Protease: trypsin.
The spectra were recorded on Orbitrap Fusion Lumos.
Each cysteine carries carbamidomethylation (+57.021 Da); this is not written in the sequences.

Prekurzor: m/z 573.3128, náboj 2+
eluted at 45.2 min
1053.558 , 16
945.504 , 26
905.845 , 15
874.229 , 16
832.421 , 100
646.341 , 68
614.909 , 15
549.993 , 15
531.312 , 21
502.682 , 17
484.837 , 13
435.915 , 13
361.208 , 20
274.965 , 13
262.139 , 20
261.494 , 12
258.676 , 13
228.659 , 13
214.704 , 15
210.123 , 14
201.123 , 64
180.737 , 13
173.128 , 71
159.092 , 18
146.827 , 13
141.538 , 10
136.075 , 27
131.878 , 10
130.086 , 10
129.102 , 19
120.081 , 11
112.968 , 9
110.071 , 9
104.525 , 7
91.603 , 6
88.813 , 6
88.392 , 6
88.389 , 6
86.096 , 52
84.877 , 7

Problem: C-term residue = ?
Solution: That is lysine (K).

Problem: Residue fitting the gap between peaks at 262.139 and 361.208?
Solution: Here the gap is 99.069, a match for valine (V) with its residue mass of 99.068.

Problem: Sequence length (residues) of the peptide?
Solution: Length: 10 residues.

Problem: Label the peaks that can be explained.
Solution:
ion	m/z
imm(L/I)	86.096
y(1)-H2O	129.102
y(1)-NH3	130.086
imm(W)	159.092
a(2)	173.128
b(2)	201.123
y(2)	262.139
y(3)	361.208
y(5)	531.312
y(6)	646.341
y(7)	832.421
y(8)	945.504

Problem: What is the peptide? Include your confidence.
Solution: {"SLIWN[+0.9840]GIVDK": 0.99}